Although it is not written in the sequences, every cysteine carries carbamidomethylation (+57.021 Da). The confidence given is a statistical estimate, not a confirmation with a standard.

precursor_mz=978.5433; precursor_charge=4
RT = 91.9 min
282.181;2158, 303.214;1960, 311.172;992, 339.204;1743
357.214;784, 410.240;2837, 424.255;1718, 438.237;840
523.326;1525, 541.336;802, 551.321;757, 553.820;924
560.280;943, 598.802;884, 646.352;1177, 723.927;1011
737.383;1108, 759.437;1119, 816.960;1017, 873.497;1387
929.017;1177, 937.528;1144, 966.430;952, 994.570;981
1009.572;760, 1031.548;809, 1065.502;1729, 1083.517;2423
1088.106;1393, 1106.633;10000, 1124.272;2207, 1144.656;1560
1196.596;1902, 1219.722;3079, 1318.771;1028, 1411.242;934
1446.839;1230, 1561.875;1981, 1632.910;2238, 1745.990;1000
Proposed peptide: LSVVAAPPVGSIGECSVISTIQLADQVLPHLLEVDRK
ID confidence: 90%
PTMs: only the fixed ones | Formula: C173H292N46O54S | Calculated mass: 3910.1238 Da | Bond coverage: 15 of 36 | Protein match: NHL repeat-containing protein 3 (NHLRC3, Q5JS37) | Residues: 282-318 | Organism: Homo sapiens | Neutral mass: 3910.144 Da | Residues whose order the peaks leave open: L1-A6, P7-V17, S19-I21, H30-L31, E33-D35, R36-K37
Ions assigned: 282.181 b(3)-H2O, 303.214 y(2), 339.204 internal VAAP, 357.214 internal SVVA, 438.237 internal PPVGS, 523.326 b(6)-H2O, 541.336 b(6), 551.321 internal PPVGSI, 553.820 y(9)²⁺, 646.352 y(5), 723.927 y(12)²⁺, 759.437 y(6), 816.960 y(14)²⁺, 873.497 y(15)²⁺, 929.017 y(16)-NH3²⁺, 937.528 y(16)²⁺, 1009.572 y(8), 1088.106 y(19)²⁺, 1106.633 y(9), 1124.272 y(31)³⁺, 1144.656 y(20)²⁺, 1219.722 y(10), 1318.771 y(11), 1446.839 y(12), 1561.875 y(13), 1632.910 y(14), 1745.990 y(15)

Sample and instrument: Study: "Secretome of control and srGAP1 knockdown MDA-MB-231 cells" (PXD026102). Source organism: Homo sapiens. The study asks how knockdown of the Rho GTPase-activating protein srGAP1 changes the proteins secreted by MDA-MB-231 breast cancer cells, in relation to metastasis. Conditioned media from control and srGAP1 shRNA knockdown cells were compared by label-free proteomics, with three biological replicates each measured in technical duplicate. Peptides were produced with trypsin as the protease. Mass spectrometer used: Q Exactive HF.